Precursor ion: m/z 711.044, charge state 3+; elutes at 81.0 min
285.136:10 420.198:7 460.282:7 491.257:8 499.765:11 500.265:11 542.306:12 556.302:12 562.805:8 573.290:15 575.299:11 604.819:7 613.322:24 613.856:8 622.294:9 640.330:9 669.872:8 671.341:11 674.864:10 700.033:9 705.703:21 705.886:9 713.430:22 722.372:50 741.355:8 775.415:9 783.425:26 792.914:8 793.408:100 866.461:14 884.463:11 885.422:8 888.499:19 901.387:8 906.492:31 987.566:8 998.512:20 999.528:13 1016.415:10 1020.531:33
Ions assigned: {"y4": 460.282, "y5 +D": 575.299, "y6 +F": 722.372, "y7 +A": 793.408, "y8 +L": 906.492, "y9 +N": 1020.531, "y12++ +TNL": 674.864, "b5": 573.290, "b7 +PL": 783.425, "b8 +T": 884.463, "b9 +N": 998.512, "b9++": 499.765, "b10++ +L": 556.302, "b11++ +N": 613.322, "b12++ +L": 669.872, "y8-H2O": 888.499, "b8-H2O": 866.461, "b9-NH3++": 491.257, "b11-NH3++": 604.819, "b9++ isotope": 500.265}
Best match: LTKDDPLTNLNLAFDIAEK
Estimated confidence: 0.99
Other contenders: -
Molecular formula: C95H155N23O32; Calculated mass: 2130.1208 Da; Bonds covered: 10 of 18; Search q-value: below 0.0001; Order not fixed by the main ion series: L1-D5, P6-L7, I16-K19

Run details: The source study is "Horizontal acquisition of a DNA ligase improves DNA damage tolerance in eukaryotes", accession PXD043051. Sample source (organism): Adineta vaga. The sample: material: whole animal soluble protein extract. The proteins underwent trypsin digestion. The peptides were measured on timsTOF Pro.